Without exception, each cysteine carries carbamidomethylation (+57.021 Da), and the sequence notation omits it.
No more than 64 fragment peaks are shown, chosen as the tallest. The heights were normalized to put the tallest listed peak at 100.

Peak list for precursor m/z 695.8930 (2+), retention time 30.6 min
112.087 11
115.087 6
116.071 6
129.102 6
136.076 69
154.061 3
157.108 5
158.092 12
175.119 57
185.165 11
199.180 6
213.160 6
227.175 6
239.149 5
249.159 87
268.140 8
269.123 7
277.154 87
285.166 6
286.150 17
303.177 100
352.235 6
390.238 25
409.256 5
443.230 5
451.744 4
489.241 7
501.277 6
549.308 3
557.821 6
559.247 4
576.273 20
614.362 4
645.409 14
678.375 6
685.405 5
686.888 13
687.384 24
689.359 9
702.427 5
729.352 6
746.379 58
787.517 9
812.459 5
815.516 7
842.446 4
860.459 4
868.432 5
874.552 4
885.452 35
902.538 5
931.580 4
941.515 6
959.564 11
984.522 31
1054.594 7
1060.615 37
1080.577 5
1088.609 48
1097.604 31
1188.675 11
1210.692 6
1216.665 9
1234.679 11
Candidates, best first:
1. YLLVRGISGEQR | very high, 99%
PTMs: none | Molecular formula: C61H103N19O18 | Precursor error: -1.0 ppm | Share of listed intensity explained: 90% | Order taken from the database: none
Fragment annotation:
| m/z | ion |
|---|---|
| 112.087 | imm R-NH3 |
| 136.076 | imm Y |
| 157.108 | y1-H2O |
| 158.092 | y1-NH3 |
| 175.119 | y1 |
| 185.165 | internal-LV-CO |
| 199.180 | internal-LL-CO |
| 213.160 | internal-LV |
| 227.175 | internal-LL |
| 249.159 | a2 |
| 277.154 | b2 |
| 285.166 | y2-H2O |
| 286.150 | y2-NH3 |
| 303.177 | y2 |
| 390.238 | b3 |
| 443.230 | y8-NH3²⁺ |
| 451.744 | y8²⁺ |
| 489.241 | y4 |
| 501.277 | y9²⁺ |
| 549.308 | y10-NH3²⁺ |
| 557.821 | y10²⁺ |
| 559.247 | y5-NH3 |
| 576.273 | y5 |
| 614.362 | y11²⁺ |
| 645.409 | b5 |
| 685.405 | b6-NH3 |
| 686.888 | precursor-H2O²⁺ |
| 687.384 | precursor-NH3²⁺ |
| 689.359 | y6 |
| 702.427 | b6 |
| 729.352 | y7-NH3 |
| 746.379 | y7 |
| 787.517 | a7 |
| 815.516 | b7 |
| 874.552 | a8 |
| 885.452 | y8-NH3 |
| 902.538 | b8 |
| 959.564 | b9 |
| 984.522 | y9-NH3 |
| 1060.615 | a10 |
| 1088.609 | b10 |
| 1097.604 | y10-NH3 |
| 1188.675 | a11 |
| 1210.692 | y11-NH3 |
| 1216.665 | b11 |

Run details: The sample: run type: standard. Fragmentation used: HCD. Material: synthetic peptides.